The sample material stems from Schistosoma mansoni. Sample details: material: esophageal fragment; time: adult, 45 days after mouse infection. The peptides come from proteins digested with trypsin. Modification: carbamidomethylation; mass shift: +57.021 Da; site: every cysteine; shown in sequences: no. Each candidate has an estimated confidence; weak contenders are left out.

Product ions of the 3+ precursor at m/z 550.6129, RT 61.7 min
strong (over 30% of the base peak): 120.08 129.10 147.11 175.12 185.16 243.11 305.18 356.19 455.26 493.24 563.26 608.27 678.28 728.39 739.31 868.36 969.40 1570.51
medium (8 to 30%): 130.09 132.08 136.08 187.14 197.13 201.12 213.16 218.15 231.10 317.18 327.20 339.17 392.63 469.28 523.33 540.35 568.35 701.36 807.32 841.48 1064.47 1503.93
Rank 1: VINQLLTEMDGMSAK [0.99]
Elemental formula: C69H120N18O24S2
Calculated monoisotopic mass: 1648.8164 Da
Precursor error: +0.3 ppm
Bonds covered: 12 of 14
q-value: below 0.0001
Protein: vesicle-fusing ATPase (G4M0P7)
Species: Schistosoma mansoni
Measured neutral mass: 1648.817 Da
Order not fixed by the main ion series: V1-I2, G11-M12
Assigned peaks: 739.31 is y7 | 493.24 is y5 | 185.16 is a2 | 608.27 is y6 | 129.10 is y1-H2O | 243.11 is internal-NQ | 356.19 is internal-INQ | 455.26 is b4 | 305.18 is y3 | 969.40 is y9 | 868.36 is y8 | 147.11 is y1 | 568.35 is b5 | 213.16 is b2 | 130.09 is y1-NH3 | 218.15 is y2 | 469.28 is internal-INQL | 327.20 is b3 | 201.12 is y2-NH3 | 1064.47 is y10-H2O | 231.10 is internal-TE | 540.35 is a5